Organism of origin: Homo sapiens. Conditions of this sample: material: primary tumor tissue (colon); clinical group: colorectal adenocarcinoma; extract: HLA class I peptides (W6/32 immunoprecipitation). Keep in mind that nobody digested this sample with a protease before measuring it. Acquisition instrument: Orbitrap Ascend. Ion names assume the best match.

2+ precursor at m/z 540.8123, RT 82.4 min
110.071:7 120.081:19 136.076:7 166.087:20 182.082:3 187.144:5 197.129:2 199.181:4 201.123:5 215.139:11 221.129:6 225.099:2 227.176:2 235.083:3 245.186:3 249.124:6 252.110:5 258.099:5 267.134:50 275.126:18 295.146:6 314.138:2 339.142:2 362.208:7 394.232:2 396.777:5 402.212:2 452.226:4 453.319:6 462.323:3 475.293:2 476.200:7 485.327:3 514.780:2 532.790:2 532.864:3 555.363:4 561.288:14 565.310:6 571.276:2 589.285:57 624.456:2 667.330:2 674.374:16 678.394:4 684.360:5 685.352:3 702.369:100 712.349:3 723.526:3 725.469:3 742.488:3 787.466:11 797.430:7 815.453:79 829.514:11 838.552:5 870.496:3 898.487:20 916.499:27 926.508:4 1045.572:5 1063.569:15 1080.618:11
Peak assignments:
110.071,imm. H
235.083,b2-NH3
252.110,b2
339.142,b3
452.226,b4
565.310,b5
742.488,y6
829.514,y7
1080.618,prec
Proposed peptides:
  NHSLLRLDL (confidence 0.85)
Modified residues: none; Elemental formula: C47H81N15O14; Mass error: +1.2 ppm; Matched intensity: 8%; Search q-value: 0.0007; Source protein: Protein phosphatase 1 regulatory subunit 37 (PPP1R37, O75864)